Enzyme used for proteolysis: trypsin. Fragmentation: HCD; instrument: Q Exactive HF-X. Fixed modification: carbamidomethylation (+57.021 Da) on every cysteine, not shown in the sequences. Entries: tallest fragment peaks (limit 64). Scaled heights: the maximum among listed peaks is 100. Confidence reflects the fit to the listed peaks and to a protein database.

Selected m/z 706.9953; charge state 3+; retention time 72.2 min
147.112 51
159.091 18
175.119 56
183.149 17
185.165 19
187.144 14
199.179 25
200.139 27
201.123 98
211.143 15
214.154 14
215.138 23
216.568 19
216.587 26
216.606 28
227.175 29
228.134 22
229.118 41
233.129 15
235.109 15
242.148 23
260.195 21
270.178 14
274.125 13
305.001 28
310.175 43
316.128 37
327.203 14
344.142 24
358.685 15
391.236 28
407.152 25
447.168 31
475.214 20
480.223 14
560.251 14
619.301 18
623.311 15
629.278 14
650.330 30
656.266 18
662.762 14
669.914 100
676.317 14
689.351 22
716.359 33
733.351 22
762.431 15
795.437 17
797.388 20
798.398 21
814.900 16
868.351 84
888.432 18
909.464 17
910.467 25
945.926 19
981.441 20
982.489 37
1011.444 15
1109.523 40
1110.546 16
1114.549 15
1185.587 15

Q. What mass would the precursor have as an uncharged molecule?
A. Neutral mass: 2117.964 Da; formula: (m/z − 1.00728) × 3.

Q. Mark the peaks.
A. 147.112: y1+ +K; 310.175: y2+ +Y; 656.266: y5+ +ACD; 868.351: y7+ +PD; 981.441: y8+ +L; 1109.523: y9+ +K; 733.351: y12++ +DQI; 814.900: y13++ +Y; 888.432: y14++ +F; 945.926: y15++ +D; 229.118: b2+ +VE; 344.142: b3+ +D; 201.123: a2+; 407.152: int(YDQ)

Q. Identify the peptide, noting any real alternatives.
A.
* VEDFYDQIKLPDACDYK (99%)

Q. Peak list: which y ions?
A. y1, y2, y5, y7, y8, y9, y12, y13, y14 and y15.

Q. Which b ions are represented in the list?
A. b2 and b3.

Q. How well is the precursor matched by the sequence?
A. The error is +1.2 ppm, given a calculated m/z of 706.9945.